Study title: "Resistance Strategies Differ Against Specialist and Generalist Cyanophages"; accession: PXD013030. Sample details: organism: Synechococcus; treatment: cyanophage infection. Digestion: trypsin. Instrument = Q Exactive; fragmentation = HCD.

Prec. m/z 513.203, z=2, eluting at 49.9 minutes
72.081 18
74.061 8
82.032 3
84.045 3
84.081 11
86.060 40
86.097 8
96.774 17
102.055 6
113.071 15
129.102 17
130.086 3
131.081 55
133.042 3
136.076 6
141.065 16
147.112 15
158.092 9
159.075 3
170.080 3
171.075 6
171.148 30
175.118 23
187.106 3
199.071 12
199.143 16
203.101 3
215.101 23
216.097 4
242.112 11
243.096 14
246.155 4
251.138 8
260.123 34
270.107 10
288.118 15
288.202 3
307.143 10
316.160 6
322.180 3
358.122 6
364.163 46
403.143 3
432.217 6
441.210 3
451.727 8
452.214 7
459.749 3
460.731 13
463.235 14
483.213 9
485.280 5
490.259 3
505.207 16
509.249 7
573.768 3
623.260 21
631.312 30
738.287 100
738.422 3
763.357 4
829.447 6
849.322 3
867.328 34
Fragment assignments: y1 +K 147.112; y2 +C[Carbamidomethyl] 307.143; y3 +G 364.163; y4 +V 463.235; y5 +C[Carbamidomethyl] 623.260; y6 +D 738.287; y7 +E 867.328; b1 +[Carbamidomethyl]-T 159.075; b2 +E 288.118; b3 +D 403.143; y1-H2O 129.102; y1-NH3 130.086; y7-H2O 849.322; b2-H2O 270.107; a1 131.081; a2 260.123; imm(V) 72.081; imm(T) 74.061; imm(E-H2O) 84.045; imm(K-NH3) 84.081; imm(E) 102.055; imm(C(cam)) 133.042
Candidates: {"[Carbamidomethyl]-TEDC[Carbamidomethyl]VGC[Carbamidomethyl]K": "85%"}
Chemical formula: C38H64N12O17S2; Calculated mass: 1024.3954 Da; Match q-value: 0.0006; Neutral mass: 1024.391 Da